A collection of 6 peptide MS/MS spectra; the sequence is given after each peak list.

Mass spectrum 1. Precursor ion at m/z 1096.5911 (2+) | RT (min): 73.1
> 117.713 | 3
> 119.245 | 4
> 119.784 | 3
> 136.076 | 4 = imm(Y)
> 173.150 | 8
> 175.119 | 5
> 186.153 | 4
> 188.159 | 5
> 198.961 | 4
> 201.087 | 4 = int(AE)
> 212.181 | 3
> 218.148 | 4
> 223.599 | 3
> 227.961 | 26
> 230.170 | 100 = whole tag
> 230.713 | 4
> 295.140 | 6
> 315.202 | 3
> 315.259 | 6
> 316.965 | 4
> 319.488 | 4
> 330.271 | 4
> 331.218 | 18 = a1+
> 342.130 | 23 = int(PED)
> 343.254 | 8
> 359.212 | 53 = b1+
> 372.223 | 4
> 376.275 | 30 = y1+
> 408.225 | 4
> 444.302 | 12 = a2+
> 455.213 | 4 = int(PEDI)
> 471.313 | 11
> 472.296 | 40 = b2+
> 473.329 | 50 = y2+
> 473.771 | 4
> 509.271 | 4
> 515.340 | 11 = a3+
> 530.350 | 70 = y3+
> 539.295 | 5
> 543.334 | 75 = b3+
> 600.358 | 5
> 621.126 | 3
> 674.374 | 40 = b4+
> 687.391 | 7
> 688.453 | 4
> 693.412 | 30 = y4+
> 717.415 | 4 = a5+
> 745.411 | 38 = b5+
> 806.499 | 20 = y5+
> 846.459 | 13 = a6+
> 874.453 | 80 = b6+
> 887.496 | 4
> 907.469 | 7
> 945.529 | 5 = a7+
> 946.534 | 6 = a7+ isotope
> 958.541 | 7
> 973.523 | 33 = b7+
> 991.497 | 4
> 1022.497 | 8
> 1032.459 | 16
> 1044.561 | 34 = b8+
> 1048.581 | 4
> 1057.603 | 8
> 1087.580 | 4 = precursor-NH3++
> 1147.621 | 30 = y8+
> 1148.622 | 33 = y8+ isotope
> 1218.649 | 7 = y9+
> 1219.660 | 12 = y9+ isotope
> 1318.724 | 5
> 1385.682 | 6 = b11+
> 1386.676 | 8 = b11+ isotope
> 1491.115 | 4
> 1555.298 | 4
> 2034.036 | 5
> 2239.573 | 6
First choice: [TMT6plex]-ELAMAEVAPEDIYGPK[TMT6plex] via the M+1 peak
How sure: 0.99
Runners-up: nothing close
Molecular formula: C93[13C]8H161N19[15N]2O30S | Bond coverage: 13 of 15 | Neutral mass: 2191.168 Da (M+1 peak) | Order not shown by the fragments: P9-D11

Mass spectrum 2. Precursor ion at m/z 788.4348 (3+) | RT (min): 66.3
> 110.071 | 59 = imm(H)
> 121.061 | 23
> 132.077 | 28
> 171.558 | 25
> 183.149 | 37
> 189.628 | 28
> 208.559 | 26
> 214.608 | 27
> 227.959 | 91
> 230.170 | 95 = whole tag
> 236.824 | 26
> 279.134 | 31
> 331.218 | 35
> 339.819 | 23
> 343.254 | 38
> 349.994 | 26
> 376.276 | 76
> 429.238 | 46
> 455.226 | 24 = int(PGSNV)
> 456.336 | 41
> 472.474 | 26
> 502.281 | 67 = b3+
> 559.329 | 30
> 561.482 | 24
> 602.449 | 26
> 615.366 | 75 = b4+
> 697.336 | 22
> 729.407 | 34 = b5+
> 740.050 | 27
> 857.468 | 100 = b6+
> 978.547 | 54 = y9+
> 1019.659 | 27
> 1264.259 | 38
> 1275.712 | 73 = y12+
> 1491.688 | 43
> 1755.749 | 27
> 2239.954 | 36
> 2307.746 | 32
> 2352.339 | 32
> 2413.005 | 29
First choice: [TMT6plex]-NSALNQMVPLSPGSNVVIHR via the M+1 peak
How sure: 0.90
Runners-up: nothing close
Molecular formula: C99[13C]4H173N30[15N]O30S | Bond coverage: 6 of 19 | Neutral mass: 2362.283 Da (M+1 peak) | Order not shown by the fragments: N1-A3, M7-V8, P9-S11, P12-R20

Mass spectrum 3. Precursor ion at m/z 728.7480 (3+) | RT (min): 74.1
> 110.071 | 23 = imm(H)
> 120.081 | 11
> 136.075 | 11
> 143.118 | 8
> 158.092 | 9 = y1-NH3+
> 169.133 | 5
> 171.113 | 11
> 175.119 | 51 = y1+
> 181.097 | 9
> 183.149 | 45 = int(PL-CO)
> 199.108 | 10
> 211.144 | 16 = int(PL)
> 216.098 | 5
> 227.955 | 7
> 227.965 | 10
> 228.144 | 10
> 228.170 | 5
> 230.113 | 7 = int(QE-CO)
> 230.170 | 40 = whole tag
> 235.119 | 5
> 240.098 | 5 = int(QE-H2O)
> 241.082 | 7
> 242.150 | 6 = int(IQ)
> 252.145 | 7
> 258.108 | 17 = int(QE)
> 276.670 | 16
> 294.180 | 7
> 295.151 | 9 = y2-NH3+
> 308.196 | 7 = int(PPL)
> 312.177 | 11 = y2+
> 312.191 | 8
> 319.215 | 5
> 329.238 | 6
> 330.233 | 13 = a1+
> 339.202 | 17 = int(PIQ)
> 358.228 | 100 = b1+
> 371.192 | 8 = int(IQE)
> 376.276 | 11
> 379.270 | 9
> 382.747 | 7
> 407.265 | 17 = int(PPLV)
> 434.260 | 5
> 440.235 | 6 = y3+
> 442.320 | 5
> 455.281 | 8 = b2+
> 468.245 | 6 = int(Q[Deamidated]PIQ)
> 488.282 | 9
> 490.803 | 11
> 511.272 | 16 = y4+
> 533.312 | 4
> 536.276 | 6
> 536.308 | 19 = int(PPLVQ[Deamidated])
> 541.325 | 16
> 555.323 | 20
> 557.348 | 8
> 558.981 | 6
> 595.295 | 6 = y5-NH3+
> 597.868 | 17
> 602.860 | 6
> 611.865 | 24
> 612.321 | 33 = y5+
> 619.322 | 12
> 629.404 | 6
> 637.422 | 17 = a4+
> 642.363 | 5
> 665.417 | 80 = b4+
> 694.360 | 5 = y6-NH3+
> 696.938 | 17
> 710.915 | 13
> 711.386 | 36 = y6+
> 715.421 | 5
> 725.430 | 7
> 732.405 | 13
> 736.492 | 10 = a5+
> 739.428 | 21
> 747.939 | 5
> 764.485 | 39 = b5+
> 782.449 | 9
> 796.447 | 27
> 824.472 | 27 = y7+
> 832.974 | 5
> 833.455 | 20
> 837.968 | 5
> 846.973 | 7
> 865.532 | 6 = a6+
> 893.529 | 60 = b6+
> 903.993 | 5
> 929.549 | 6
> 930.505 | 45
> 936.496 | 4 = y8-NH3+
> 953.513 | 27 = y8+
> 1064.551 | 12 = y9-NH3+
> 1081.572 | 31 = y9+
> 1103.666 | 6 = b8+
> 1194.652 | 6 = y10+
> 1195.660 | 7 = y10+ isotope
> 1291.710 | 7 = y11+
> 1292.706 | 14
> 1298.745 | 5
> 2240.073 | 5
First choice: [TMT6plex]-QPPLVQ[Deamidated]PIQEIVTAQHR
How sure: 0.99
Runners-up: nothing close
Molecular formula: C95[13C]4H163N26[15N]O28 | Bond coverage: 15 of 16 | Neutral mass: 2183.222 Da | Order not shown by the fragments: P3-L4

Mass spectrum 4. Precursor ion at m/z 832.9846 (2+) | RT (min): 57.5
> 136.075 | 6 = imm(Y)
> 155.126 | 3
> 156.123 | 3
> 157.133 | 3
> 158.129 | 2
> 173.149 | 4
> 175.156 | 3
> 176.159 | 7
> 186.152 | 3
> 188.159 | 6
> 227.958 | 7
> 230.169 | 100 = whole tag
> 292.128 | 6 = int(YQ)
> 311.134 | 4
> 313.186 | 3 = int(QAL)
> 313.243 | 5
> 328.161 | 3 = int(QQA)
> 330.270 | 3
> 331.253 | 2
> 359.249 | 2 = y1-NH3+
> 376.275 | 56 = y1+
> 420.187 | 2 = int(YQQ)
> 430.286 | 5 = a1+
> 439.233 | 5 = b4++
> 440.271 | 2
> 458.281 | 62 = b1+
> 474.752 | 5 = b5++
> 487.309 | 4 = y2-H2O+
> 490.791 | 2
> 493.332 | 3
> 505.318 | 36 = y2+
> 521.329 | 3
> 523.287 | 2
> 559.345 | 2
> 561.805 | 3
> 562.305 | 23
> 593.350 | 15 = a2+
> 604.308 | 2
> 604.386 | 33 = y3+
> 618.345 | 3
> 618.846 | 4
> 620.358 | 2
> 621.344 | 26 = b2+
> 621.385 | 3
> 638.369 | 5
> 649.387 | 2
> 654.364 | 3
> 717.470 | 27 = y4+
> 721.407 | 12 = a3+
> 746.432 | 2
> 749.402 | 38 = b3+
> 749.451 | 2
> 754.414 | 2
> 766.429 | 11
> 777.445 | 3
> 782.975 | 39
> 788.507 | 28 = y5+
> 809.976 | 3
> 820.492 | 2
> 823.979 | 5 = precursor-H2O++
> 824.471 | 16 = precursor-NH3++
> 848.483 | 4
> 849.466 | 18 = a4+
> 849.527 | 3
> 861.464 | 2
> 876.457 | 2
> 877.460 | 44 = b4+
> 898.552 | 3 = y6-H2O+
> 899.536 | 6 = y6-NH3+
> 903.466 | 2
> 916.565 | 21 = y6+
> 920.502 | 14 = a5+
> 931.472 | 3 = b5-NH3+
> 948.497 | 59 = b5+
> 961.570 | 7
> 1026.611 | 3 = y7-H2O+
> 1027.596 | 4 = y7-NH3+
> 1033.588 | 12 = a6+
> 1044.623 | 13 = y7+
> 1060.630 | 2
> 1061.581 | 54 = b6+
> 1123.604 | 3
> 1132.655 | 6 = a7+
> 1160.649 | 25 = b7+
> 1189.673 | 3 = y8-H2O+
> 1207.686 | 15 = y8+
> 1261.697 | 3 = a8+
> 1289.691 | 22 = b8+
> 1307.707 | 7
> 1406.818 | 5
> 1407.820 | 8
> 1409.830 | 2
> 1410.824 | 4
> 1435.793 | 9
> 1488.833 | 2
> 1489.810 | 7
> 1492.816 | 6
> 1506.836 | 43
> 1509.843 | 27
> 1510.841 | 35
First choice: [TMT6plex]-K[Succinyl]YQQALVEK[TMT6plex]
How sure: 0.90
Runners-up: nothing close
Molecular formula: C70[13C]8H127N15[15N]2O22 | Bond coverage: 8 of 8 | Neutral mass: 1663.955 Da | Order not shown by the fragments: none

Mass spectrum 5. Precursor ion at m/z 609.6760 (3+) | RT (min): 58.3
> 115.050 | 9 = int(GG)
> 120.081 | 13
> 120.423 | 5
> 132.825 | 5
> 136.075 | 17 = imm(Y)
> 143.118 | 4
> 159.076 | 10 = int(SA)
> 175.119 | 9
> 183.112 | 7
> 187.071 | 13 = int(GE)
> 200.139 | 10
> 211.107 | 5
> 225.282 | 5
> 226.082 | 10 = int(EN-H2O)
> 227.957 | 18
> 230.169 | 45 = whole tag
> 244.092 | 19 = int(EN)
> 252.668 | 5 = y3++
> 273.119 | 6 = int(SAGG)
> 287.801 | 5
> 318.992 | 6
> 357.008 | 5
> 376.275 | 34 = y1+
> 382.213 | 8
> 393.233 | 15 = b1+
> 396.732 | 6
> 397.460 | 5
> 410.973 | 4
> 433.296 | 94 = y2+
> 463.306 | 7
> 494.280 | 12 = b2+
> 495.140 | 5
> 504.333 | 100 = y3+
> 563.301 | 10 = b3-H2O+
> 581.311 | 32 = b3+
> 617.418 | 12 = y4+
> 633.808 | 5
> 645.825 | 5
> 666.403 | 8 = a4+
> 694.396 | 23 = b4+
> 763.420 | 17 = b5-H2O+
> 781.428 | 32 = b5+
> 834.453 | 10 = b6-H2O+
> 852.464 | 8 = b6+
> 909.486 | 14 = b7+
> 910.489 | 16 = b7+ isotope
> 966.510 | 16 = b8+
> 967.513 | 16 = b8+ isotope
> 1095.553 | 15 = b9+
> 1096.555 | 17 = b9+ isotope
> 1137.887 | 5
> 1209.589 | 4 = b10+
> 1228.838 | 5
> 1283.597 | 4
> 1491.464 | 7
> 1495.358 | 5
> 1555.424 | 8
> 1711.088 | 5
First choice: [TMT6plex]-YTSLSAGGENLAGK[TMT6plex] via the M+1 peak
How sure: 0.99
Runners-up: nothing close
Molecular formula: C74[13C]8H134N18[15N]2O26 | Bond coverage: 13 of 13 | Neutral mass: 1826.006 Da (M+1 peak) | Order not shown by the fragments: none

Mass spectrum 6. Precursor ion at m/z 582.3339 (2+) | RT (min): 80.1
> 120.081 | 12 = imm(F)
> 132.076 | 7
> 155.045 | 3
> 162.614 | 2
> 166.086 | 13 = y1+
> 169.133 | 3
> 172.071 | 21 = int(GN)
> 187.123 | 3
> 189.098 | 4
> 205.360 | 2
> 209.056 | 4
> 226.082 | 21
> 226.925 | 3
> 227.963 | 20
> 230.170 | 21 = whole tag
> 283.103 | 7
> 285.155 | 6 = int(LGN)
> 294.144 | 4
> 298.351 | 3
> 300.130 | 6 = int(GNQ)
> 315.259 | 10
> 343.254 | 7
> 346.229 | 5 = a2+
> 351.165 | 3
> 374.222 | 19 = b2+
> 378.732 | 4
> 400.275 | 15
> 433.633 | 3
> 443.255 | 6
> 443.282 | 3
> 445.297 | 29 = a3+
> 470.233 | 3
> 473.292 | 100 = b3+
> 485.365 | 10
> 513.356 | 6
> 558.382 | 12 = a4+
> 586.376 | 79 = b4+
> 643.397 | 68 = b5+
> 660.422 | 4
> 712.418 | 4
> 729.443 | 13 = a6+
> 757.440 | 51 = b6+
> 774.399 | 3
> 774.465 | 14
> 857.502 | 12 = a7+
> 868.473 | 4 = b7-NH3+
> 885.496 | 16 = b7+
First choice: [TMT6plex]-GSVLGNQLF
How sure: 0.99
Runners-up: nothing close
Molecular formula: C50[13C]4H87N12[15N]O15 | Bond coverage: 7 of 8 | Neutral mass: 1162.653 Da | Order not shown by the fragments: G1-S2

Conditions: The sample material stems from Drosophila melanogaster. Sample details: material: embryos; time: 18-24 h after egg laying; extract: anti-HA immunoprecipitation; mixed conditions: BRWD3-HA IP and Oregon-R control IP, 3 replicates each. Digestion of the proteins employed trypsin. MS2 spectra: HCD, acquired on Orbitrap Fusion.